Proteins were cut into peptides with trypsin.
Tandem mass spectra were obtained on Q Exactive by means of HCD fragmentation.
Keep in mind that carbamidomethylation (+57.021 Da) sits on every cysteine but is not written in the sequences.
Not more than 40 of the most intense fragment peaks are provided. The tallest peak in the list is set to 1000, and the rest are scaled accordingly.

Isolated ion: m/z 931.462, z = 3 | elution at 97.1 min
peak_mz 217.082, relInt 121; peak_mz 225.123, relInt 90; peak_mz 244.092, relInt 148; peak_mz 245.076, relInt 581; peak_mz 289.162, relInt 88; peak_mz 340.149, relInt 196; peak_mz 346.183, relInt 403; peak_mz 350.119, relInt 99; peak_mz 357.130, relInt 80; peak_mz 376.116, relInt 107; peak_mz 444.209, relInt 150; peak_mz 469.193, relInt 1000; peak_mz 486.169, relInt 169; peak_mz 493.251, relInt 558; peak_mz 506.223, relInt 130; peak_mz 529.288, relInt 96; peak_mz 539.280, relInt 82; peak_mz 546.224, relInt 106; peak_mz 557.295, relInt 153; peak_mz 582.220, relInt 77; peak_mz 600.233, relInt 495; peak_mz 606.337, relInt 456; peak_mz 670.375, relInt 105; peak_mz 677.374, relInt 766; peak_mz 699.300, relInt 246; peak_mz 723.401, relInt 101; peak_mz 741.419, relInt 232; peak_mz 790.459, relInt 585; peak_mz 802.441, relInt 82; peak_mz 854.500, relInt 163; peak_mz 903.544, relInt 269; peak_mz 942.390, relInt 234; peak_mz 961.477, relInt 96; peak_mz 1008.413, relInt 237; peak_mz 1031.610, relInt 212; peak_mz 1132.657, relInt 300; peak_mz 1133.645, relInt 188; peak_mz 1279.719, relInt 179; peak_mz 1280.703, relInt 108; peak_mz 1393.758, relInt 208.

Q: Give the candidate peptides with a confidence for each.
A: ELDEMVNEATGPINFTQLLALFGNR
Probability: 0.90
Close rivals: none in contention

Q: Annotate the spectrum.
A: 217.082 internal DE-CO, 225.123 b_2-H2O, 244.092 internal NE, 245.076 internal DE, 289.162 y_2, 340.149 b_3-H2O, 346.183 y_3, 376.116 internal DEM, 469.193 b_4-H2O, 493.251 y_4, 600.233 b_5-H2O, 606.337 y_5, 677.374 y_6, 699.300 b_6-H2O, 790.459 y_7, 903.544 y_8, 942.390 b_8-H2O, 1031.610 y_9, 1132.657 y_10, 1279.719 y_11, 1393.758 y_12

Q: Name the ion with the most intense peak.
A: m/z 469.193 is labelled b_4-H2O, which refers to the first 4 residues (ELDE), charge 1+ after loss of water.